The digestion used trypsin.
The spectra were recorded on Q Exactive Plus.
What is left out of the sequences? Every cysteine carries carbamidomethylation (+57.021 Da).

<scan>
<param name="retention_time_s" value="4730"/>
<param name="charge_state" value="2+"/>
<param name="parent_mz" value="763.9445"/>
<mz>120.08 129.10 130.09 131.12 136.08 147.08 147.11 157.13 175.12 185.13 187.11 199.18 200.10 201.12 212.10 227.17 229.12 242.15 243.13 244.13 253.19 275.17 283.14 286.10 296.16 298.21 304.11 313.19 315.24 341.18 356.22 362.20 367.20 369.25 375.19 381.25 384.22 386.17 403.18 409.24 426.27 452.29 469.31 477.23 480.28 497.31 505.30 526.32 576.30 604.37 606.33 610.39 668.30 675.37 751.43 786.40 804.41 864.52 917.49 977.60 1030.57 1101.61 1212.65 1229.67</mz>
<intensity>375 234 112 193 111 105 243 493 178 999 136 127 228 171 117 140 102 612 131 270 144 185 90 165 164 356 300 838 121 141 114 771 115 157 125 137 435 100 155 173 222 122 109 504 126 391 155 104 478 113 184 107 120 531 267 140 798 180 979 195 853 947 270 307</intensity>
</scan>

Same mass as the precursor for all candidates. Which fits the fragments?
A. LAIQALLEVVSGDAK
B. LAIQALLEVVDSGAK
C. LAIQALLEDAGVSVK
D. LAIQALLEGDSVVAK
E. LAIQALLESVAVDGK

Answer: B
Ion types: b and y; matched: 14 for A, 16 for B, 12 for C, 12 for D and 12 for E.

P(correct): 99%
Identified fragments: 129.10: y1-H2O, 130.09: y1-NH3, 147.11: y1, 157.13: a2, 185.13: b2, 199.18: internal LL-CO, 200.10: internal QA, 201.12: y2-NH3, 227.17: internal LL, 229.12: internal EV, 242.15: internal IQ, 243.13: internal LE, 275.17: y3, 298.21: b3, 313.19: internal AIQ, 356.22: internal LLE, 362.20: y4, 384.22: internal AIQA, 409.24: b4-NH3, 426.27: b4, 469.31: a5, 477.23: y5, 480.28: b5-NH3, 497.31: b5, 576.30: y6, 606.33: y12-H2O++, 610.39: b6, 675.37: y7, 786.40: y8-H2O, 804.41: y8, 917.49: y9, 1030.57: y10, 1101.61: y11, 1212.65: y12-NH3, 1229.67: y12
Likely interfering peptide: STDVQPSSNPNAILIFVTGSIK, 3+, precursor 763.41. Ions: 304.11: b3, 403.18: b4, 505.30: y5, 604.37: y6, 751.43: y7, 864.52: y8, 977.60: y9